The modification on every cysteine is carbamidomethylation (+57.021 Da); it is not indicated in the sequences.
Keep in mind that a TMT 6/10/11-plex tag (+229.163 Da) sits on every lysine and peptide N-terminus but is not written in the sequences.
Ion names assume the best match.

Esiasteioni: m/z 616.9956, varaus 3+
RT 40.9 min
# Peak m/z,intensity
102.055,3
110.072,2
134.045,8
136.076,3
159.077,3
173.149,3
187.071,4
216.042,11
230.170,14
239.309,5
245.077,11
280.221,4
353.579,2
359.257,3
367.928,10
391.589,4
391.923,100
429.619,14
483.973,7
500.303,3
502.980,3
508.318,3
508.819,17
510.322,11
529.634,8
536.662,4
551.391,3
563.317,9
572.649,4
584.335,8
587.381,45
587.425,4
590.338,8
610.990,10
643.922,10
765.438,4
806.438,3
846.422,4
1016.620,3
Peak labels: 134.05: y1 | 587.43: b1 | 587.38: b4^2+ | 643.92: b5^2+ | 765.44: b6^2+ | 245.08: y2-18 | 584.34: p-98^3+ | 610.99: p-18^3+ | 102.06: imm E | 136.08: imm Y | 216.04: imm Y(ph) | 230.17: cleaved tag
Suggested sequence: KKNDIY[Phospho]GED (0.99)
PTMs: phosphorylation on Y6; Chemical formula: C70[13C]12H133N15[15N]3O27P; Theoretical neutral mass: 1847.9639 Da; Precursor mass error: +0.6 ppm; Share of listed intensity explained: 35%; Taxon: Homo sapiens; Neutral mass: 1847.965 Da

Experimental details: Biological source: Homo sapiens. The study examines tyrosine kinase signaling networks downstream of HER2 inhibition in HER2-positive breast cancer cells, using a HER2-targeting DARPin, to look for a common adaptive response program. Phosphotyrosine peptides were enriched and quantified label-free by LC-MS. Recorded for this sample: material: epithelial cells; health: HER2-positive breast cancer; extract: phosphotyrosine immunoprecipitation and IMAC phosphopeptide enrichment. Digest: trypsin. The mass spectrometer used was Q Exactive, with HCD as the fragmentation method.